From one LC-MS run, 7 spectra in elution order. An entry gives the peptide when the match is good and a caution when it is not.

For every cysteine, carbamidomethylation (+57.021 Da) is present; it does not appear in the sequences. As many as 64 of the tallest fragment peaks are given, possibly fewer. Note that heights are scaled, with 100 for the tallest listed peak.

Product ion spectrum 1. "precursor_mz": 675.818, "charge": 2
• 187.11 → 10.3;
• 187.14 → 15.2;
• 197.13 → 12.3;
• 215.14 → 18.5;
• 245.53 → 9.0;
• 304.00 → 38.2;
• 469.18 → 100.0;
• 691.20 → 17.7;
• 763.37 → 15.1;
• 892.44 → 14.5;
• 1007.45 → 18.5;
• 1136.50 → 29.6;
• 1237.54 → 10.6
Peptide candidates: {"ITEDETGELSEK": 0.90}
Matched intensity: 38%
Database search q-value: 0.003
Species: Danio rerio
Precursor neutral mass: 1349.621 Da
Fragment ions:
- 1136.50: y10
- 1007.45: y9
- 215.14: b2
- 187.14: a2
- 892.44: y8
- 197.13: b2-H2O
- 1237.54: y11

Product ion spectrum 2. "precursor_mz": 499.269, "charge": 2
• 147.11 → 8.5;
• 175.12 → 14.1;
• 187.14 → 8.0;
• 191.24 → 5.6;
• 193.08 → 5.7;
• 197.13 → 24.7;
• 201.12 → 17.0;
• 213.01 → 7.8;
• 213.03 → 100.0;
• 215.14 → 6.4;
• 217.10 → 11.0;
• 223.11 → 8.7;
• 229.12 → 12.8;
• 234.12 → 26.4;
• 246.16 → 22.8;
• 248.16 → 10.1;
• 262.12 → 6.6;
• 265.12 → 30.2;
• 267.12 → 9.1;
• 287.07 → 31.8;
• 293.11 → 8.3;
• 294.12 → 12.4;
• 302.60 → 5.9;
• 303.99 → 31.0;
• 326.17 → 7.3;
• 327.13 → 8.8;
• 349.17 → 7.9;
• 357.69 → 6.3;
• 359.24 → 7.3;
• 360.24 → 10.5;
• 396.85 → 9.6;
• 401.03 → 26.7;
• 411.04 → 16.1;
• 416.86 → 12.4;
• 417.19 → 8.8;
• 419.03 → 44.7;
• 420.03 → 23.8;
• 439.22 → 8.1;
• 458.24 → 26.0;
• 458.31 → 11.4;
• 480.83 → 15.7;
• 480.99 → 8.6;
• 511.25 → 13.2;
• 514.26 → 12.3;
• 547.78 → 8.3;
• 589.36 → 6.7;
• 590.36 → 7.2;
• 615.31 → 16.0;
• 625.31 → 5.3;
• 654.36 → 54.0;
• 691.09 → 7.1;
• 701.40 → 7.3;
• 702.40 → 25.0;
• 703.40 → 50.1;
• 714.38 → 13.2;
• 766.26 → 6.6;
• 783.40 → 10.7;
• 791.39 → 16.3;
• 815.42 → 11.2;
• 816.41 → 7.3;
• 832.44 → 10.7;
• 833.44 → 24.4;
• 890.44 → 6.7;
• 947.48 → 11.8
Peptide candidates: {"LTEPVPDAR": 0.80}
Precursor neutral mass: 996.523 Da
Fragment ions:
- 654.36: y6
- 458.24: y4
- 197.13: b2-H2O
- 246.16: y2
- 175.12: y1
- 783.40: y7
- 187.14: a2
- 326.17: b3-H2O
- 215.14: b2

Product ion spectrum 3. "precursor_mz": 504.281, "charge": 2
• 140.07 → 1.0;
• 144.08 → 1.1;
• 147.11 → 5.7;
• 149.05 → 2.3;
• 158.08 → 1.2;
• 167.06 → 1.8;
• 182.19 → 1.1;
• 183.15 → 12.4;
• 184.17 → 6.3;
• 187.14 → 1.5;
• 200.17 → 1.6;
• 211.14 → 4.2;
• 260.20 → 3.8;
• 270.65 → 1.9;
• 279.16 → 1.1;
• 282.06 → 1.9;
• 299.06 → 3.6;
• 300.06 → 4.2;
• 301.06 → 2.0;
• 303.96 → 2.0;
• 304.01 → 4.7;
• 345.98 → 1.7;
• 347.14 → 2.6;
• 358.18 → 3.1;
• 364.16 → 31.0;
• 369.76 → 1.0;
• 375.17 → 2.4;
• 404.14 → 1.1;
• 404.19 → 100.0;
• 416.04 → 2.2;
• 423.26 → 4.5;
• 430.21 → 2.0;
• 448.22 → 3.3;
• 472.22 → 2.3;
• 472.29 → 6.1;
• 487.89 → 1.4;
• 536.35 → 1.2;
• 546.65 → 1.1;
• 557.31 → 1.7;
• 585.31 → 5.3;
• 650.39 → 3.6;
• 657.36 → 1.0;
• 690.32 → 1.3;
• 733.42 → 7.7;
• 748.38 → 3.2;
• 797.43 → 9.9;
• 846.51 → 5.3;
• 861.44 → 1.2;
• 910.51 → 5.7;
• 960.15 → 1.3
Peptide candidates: no confident match
Precursor neutral mass: 1006.547 Da

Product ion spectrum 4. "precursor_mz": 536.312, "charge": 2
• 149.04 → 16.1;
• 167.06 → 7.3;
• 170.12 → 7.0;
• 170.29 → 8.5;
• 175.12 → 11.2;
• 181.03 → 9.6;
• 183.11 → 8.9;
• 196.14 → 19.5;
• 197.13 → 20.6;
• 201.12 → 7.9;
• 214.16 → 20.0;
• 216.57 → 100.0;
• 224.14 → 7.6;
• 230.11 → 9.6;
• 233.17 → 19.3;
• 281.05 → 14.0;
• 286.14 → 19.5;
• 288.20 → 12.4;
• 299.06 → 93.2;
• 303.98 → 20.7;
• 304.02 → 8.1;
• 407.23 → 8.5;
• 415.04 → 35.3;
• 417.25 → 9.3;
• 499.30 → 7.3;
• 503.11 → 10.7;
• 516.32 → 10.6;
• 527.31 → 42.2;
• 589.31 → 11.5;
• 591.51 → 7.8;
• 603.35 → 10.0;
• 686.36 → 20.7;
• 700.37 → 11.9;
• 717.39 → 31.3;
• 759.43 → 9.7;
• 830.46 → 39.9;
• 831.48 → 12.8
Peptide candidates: {"QIINSVLER": 0.95}
Matched intensity: 28%
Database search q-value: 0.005
Species: Danio rerio
Precursor neutral mass: 1070.609 Da
Fragment ions:
- 527.31: prec-H2O(2+)
- 830.46: y7
- 717.39: y6
- 214.16: a2
- 700.37: y6-NH3
- 175.12: y1
- 516.32: y4
- 603.35: y5
- 417.25: y3
- 407.23: y7-NH3(2+)
- 224.14: b2-H2O

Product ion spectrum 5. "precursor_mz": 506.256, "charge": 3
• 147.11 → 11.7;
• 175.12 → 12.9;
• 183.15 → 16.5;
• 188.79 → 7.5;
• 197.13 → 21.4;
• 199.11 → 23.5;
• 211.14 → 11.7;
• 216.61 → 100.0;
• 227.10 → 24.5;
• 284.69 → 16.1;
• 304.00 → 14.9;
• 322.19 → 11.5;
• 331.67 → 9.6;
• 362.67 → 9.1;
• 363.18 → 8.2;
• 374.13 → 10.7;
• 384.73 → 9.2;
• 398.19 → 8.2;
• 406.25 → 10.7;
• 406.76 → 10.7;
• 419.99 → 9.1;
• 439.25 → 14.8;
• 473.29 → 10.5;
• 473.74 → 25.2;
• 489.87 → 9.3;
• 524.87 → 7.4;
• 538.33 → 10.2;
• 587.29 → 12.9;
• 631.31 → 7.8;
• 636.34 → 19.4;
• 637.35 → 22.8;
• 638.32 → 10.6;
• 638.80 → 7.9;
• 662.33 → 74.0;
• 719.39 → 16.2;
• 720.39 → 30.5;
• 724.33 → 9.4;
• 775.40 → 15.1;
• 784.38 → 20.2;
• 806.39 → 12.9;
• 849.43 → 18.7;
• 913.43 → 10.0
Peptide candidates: {"QLYEAHLPENFR": 0.85}
Matched intensity: 23%
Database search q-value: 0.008
Species: Danio rerio
Precursor neutral mass: 1515.746 Da
Fragment ions:
- 662.33: y5
- 775.40: y6
- 175.12: y1
- 587.29: b5-H2O
- 322.19: y2
- 638.32: y10(2+)
- 331.67: y5(2+)
- 724.33: b6-H2O
- 362.67: b6-H2O(2+)

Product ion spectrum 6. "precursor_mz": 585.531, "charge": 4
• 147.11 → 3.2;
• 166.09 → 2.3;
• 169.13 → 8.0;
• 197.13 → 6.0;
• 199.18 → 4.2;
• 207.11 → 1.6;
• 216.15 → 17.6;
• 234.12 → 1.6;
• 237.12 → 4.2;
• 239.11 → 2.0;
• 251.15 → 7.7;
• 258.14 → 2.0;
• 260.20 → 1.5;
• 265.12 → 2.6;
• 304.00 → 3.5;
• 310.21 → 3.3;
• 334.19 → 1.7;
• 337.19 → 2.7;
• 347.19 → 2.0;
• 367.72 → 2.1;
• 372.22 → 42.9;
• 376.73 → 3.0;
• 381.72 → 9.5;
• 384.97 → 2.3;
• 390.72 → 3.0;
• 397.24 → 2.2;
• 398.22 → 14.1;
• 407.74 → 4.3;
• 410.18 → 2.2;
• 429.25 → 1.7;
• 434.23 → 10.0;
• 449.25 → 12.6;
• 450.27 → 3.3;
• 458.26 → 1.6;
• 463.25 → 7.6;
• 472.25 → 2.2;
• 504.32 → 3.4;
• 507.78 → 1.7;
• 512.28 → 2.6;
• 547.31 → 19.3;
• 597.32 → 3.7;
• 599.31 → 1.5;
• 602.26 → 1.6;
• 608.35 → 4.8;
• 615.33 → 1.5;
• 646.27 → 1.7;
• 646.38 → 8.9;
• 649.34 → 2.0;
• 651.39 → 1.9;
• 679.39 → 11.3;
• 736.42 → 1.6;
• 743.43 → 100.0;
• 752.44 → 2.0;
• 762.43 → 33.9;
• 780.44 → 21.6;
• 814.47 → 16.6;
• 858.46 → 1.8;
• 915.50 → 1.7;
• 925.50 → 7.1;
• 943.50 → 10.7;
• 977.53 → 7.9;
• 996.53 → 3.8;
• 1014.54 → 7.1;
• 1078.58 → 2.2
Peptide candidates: not identified
Precursor neutral mass: 2338.095 Da
Several fragments fit a peptide of similar m/z: IHFPLATYAPVISAEK/3 at m/z 586.33, with y1 147.11, b2 251.15, y3 347.19, b3 398.22, y4 434.23, y5 547.31, b5 608.35, y6 646.38, b6 679.39, y7 743.43, b7 780.44, y8 814.47, b8 943.50, y9 977.53, b9 1014.54, y10 1078.58

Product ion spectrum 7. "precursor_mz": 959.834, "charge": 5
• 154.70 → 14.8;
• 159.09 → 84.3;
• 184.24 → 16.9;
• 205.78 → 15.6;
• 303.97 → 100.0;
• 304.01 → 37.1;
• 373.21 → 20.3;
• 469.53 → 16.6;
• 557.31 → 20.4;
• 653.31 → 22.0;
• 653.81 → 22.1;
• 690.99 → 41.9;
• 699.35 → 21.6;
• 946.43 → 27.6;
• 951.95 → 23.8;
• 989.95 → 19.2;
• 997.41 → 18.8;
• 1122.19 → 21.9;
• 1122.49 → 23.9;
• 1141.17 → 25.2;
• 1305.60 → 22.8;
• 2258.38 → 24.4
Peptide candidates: no peptide assigned
Precursor neutral mass: 4794.134 Da

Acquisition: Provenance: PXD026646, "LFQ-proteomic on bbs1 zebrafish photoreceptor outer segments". The sample derives from Danio rerio. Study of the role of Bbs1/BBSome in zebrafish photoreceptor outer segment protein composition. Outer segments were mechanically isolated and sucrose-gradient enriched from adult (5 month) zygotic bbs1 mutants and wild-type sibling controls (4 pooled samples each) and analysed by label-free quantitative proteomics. The digestion used trypsin. Setup: Q Exactive HF, HCD.